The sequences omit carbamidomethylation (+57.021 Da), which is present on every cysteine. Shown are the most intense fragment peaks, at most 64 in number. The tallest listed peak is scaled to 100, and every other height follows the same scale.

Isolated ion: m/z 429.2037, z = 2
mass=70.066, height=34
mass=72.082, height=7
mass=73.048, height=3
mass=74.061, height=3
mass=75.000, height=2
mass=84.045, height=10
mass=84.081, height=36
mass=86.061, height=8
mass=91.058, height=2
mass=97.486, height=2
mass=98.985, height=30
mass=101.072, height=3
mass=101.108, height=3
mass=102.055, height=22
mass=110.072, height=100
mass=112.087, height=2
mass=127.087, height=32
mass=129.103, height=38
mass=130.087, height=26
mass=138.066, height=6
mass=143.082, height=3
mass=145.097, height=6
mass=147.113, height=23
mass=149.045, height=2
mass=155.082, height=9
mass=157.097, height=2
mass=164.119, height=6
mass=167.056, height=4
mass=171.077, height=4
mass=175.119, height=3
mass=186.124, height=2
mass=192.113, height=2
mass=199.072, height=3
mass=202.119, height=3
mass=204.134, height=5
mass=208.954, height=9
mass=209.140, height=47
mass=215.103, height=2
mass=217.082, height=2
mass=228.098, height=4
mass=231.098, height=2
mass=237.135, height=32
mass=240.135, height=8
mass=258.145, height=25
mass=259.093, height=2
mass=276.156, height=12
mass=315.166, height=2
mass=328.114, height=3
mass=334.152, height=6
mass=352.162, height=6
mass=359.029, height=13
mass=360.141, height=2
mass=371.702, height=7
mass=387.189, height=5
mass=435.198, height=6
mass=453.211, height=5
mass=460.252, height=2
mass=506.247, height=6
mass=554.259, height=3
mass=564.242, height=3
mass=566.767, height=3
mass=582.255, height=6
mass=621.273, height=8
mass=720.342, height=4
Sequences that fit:
* HVTDEEK	0.75
* HVDTEEK	0.25
Two adjacent residues could be the other way round.
Precursor neutral mass: 856.393 Da
Ion assignments, assuming the first:
147.11	y1
276.16	y2
621.27	y5
720.34	y6
237.14	b2
453.21	b4
582.26	b5
129.10	y1-H2O
130.09	y1-NH3
258.15	y2-H2O
387.19	y3-H2O
352.16	y6-NH3^2+
435.20	b4-H2O
564.24	b5-H2O
209.14	a2
554.26	a5
199.07	int TD-H2O
217.08	int TD
231.10	int EE-CO
259.09	int EE
72.08	imm V
74.06	imm T
84.05	imm E-H2O
84.08	imm K-NH3
101.11	imm K
102.06	imm E
110.07	imm H

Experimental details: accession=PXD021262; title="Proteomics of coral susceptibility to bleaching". Experimental condition: organism: Montipora capitata; material: coral tissue and skeletal matrix. Proteolytic enzyme: trypsin. The fragmentation method was HCD, and the measurements were made on Q Exactive.